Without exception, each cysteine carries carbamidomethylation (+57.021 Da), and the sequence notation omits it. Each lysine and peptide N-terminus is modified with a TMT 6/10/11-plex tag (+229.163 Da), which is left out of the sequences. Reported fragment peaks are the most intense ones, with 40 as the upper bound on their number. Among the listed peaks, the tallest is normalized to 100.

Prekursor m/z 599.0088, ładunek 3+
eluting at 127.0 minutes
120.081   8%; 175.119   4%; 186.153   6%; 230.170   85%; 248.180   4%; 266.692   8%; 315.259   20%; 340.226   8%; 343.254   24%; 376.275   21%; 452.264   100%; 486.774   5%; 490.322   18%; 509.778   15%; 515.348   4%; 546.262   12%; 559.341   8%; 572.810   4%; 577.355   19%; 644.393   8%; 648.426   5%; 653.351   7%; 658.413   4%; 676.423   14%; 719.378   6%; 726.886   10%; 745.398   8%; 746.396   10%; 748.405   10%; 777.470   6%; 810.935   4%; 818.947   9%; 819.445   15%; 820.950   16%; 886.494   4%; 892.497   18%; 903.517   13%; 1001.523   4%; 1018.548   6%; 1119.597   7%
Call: IFSVTN[+0.9840]GGQERK - 99%
Calculated mass: 1794.0041 Da; Precursor error: +0.2 ppm; Backbone bonds with an ion: 8 of 11; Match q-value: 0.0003; Protein match: Amine oxidase [flavin-containing] A (MAOA, P21397); Organism: Homo sapiens
Peak assignments:
| m/z | ion |
|---|---|
| 120.081 | imm F |
| 230.170 | intact tag |
| 266.692 | y2^2 |
| 315.259 | a1 |
| 343.254 | b1 |
| 376.275 | y1 |
| 452.264 | y6^2 |
| 490.322 | b2 |
| 509.778 | y7^2 |
| 515.348 | y2-17 |
| 559.341 | b3-18 |
| 577.355 | b3 |
| 644.393 | y3-17 |
| 648.426 | a4 |
| 653.351 | y10^2 |
| 658.413 | b4-18 |
| 676.423 | b4 |
| 726.886 | y11^2 |
| 777.470 | b5 |
| 886.494 | y6-17 |
| 892.497 | b6 |
| 903.517 | y6 |
| 1001.523 | y7-17 |
| 1018.548 | y7 |
| 1119.597 | y8 |

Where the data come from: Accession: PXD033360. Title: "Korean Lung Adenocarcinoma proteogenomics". The origin of the sample is Homo sapiens. Recorded for this sample: material: lung tissue; clinical group: never-smoker lung adenocarcinoma without EGFR or ALK alteration; extract: tryptic peptides, high-pH reversed-phase fraction, global proteome; fraction: 13. Digest: trypsin. Peptides were fragmented with HCD and the spectra were recorded on Q Exactive.